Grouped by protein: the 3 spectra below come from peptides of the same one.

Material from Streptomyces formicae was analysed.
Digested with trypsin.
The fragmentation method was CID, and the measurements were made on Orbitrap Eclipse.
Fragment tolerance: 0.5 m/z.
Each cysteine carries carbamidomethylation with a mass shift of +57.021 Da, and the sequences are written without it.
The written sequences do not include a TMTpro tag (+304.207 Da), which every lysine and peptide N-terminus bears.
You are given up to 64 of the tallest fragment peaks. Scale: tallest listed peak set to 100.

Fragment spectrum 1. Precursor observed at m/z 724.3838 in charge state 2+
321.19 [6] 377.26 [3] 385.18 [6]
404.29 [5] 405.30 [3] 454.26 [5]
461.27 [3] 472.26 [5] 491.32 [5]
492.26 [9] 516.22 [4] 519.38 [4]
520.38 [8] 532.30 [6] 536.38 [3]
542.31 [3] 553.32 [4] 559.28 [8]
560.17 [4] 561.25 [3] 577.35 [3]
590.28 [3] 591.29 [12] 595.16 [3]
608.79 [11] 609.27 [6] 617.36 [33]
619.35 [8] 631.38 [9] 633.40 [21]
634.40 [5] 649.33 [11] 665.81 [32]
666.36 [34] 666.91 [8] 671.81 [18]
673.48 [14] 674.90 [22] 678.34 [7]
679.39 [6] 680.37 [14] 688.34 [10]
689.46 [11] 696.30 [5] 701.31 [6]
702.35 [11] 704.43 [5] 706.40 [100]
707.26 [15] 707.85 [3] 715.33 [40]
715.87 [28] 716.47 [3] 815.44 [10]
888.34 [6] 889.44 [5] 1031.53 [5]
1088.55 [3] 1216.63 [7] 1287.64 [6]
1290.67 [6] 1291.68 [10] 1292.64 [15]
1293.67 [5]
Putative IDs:
1) RGDVGGGGAGQNV [0.99]
Peak annotations: 461.27 b1, 608.79 b11^2, 633.40 b3, 634.40 b3 M+1, 665.81 b12^2, 704.43 a4, 715.33 precursor-H2O^2, 815.44 y10, 1031.53 b9, 1088.55 b10, 1216.63 b11

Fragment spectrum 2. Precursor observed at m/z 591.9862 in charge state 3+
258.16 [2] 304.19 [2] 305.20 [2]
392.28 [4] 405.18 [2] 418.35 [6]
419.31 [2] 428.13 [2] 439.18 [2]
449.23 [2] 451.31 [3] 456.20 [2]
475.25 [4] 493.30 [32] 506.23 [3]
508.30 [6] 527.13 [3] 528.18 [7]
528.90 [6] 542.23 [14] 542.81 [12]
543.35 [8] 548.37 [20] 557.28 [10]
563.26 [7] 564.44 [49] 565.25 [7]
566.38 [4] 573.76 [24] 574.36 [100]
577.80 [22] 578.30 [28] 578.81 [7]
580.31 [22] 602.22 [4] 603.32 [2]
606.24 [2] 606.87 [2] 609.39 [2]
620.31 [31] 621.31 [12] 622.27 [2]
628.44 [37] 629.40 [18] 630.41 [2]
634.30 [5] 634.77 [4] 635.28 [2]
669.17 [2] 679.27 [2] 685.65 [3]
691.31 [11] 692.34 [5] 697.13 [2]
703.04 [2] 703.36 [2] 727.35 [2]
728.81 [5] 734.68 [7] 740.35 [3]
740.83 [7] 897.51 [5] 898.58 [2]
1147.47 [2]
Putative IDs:
1) IPIPDGWAGGTTER [0.99]
Peak annotations: 304.19 y2, 405.18 y3, 418.35 b1, 419.31 b1 M+1, 439.18 y8^2, 506.23 y4, 542.23 b7^2, 563.26 y5, 573.76 y11^2, 578.30 b8^2, 602.22 y6-H2O, 620.31 y6, 621.31 y6 M+1, 628.44 b3, 629.40 b3 M+1, 691.31 y7, 692.34 y7 M+1, 897.51 b6, 898.58 b6 M+1

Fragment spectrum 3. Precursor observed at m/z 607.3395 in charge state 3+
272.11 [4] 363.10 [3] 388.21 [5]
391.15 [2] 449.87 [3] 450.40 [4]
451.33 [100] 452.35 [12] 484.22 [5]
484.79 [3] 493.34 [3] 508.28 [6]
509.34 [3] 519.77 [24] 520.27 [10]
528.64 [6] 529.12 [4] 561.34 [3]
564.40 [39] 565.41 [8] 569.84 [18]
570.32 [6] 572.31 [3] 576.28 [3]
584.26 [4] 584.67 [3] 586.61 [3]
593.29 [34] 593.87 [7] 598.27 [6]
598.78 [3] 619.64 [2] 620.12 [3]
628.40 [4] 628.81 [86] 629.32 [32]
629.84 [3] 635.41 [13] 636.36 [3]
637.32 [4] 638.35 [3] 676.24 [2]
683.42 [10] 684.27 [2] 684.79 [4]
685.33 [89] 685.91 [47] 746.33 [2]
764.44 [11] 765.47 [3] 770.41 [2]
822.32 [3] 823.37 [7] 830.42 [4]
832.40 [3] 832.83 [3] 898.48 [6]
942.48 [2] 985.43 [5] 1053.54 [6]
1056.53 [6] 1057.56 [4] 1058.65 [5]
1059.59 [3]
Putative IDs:
1) GSAYSQSAEALK [0.99]
Peak annotations: 451.33 y1, 452.35 y1 M+1, 519.77 b8-H2O^2, 520.27 b3, 564.40 y2, 565.41 y2 M+1, 593.29 b9^2, 628.81 b10^2, 635.41 y3, 636.36 y3 M+1, 683.42 b4, 684.27 b4 M+1, 685.33 b11^2, 764.44 y4, 765.47 y4 M+1, 770.41 b5, 898.48 b6, 985.43 b7, 1056.53 b8, 1057.56 b8 M+1

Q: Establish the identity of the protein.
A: DUF2510 domain-containing protein (KY5_7023c, A0A291QK07).

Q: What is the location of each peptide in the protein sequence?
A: IPIPDGWAGGTTER (166-179), GSAYSQSAEALK (201-212), RGDVGGGGAGQNV (319-331).

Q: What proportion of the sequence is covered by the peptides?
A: 39 of 331 amino acid residues (12%).